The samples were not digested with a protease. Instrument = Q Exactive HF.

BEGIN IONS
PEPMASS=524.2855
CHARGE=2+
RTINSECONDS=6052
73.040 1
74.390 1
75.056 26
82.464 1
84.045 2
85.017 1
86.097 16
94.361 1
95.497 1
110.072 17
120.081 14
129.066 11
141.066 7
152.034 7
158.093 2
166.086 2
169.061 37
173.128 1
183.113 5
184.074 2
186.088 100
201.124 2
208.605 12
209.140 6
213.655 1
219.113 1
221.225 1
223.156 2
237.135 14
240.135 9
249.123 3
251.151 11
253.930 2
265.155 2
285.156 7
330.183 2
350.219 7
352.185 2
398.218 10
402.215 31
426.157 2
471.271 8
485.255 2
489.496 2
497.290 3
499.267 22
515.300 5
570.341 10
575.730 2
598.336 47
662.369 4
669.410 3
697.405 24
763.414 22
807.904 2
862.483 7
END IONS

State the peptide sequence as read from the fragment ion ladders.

The precursor's neutral mass is 1046.556 Da, given m/z 524.2855 and charge 2+.

y series, C-terminal end first, starting from the mass of water plus a proton (19.018):
y1 166.086: +147.068 = F
y2 265.155: +99.069 = V
y3 402.215: +137.060 = H
y4 515.300: +113.085 = L/I
y5 662.369: +147.069 = F
y6 763.414: +101.045 = T
y7 862.483: +99.069 = V
Step from the last y ion to MH+: 185.08 = a gap consistent with A + N, or G + Q

The b ions, taken from the N-terminus, build up from a proton (1.007):
b2 186.088: +185.081 = a gap consistent with A + N, or G + Q
b3 285.156: +99.068 = V

Partial sequence: [185.081]VTFLHVF. Any L could be I.

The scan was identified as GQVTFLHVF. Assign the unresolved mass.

The gap of 185.081 is GQ, calculated 185.080.
Calculated mass 1046.555 Da; observed 1046.556 Da.

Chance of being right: 99%
Annotation: 186.088 (b2) | 169.061 (b2-17) | 402.215 (y3) | 499.267 (internal TFLH) | 763.414 (y6) | 110.072 (immonium H) | 86.097 (immonium L/I) | 237.135 (internal HV) | 120.081 (immonium F) | 251.151 (internal LH) | 398.218 (internal FLH) | 350.219 (internal LHV) | 285.156 (b3) | 862.483 (y7) | 209.140 (internal HV-28) | 515.300 (y4) | 183.113 (internal VT-18) | 662.369 (y5) | 249.123 (internal TF) | 497.290 (y4-18) | 158.093 (a2) | 166.086 (y1) | 265.155 (y2) | 84.045 (immonium Q-17) | 201.124 (internal VT) | 223.156 (internal LH-28) | 173.128 (internal VT-28)